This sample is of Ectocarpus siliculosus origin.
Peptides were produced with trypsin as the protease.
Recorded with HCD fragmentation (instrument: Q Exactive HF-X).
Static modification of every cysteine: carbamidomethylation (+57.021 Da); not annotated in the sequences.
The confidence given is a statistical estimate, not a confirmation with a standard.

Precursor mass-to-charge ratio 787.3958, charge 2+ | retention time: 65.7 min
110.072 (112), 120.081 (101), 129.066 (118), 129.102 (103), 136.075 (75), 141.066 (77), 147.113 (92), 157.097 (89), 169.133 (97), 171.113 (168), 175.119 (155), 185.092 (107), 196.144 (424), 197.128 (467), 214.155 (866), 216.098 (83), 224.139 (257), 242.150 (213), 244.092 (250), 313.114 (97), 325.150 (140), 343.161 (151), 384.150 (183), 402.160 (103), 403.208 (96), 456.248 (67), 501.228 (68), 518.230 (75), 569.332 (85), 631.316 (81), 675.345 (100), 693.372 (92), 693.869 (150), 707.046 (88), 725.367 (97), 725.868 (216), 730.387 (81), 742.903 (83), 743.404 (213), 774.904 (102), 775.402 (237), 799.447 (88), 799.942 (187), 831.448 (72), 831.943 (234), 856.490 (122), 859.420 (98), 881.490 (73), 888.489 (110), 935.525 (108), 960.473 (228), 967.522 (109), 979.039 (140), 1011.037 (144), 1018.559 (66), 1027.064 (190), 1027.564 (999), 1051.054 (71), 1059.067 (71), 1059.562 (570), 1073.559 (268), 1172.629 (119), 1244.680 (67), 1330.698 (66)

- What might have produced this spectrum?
  NESAVLTEVLDNNR (0.99)

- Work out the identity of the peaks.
  1073.559 is y(9); 244.092 is b(2); 960.473 is y(8); 384.150 is b(4)-H2O; 175.119 is y(1); 1172.629 is y(10); 402.160 is b(4); 859.420 is y(7); 313.114 is b(3)-H2O; 403.208 is y(3); 216.098 is a(2); 730.387 is y(6); 631.316 is y(5); 518.230 is y(4); 501.228 is b(5); 1330.698 is y(12)

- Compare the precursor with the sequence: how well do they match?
  Theoretical m/z 787.3945; mass error +1.7 ppm.